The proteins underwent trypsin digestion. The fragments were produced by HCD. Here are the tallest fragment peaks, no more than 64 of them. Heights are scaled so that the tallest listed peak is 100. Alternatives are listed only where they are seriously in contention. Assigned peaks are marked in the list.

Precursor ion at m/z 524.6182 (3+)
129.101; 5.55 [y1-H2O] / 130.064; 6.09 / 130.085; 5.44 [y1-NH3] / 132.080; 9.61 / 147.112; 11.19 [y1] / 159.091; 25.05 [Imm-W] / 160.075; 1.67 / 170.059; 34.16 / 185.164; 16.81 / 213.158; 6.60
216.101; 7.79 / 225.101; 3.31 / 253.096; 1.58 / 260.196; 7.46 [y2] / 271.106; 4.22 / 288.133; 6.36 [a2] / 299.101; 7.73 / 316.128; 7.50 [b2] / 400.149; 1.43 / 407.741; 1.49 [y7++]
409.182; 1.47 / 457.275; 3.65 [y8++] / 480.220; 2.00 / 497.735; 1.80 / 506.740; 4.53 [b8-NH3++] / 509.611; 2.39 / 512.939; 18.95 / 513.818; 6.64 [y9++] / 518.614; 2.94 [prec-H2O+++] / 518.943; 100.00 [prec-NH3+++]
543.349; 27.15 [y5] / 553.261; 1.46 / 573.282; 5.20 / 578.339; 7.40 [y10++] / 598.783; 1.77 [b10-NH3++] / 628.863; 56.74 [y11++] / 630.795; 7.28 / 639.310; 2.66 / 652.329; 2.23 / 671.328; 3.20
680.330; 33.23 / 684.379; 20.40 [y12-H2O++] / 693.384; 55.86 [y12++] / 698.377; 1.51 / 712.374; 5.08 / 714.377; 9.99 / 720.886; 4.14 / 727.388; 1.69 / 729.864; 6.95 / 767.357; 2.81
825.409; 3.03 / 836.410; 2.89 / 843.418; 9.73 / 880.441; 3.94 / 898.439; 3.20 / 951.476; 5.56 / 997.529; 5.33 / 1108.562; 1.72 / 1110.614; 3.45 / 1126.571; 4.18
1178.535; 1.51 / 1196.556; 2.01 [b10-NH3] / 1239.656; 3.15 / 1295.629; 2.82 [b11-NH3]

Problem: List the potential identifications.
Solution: WETEIVRDPSVIK
Estimated confidence: near certain, 99%
Probable second peptide in the scan: LVVDGHAIDVYNEK, charge 3, m/z 524.61; its peaks: b2 213.16, y4 553.26, y5 652.33, y6 767.36, y7 880.44, y8 951.48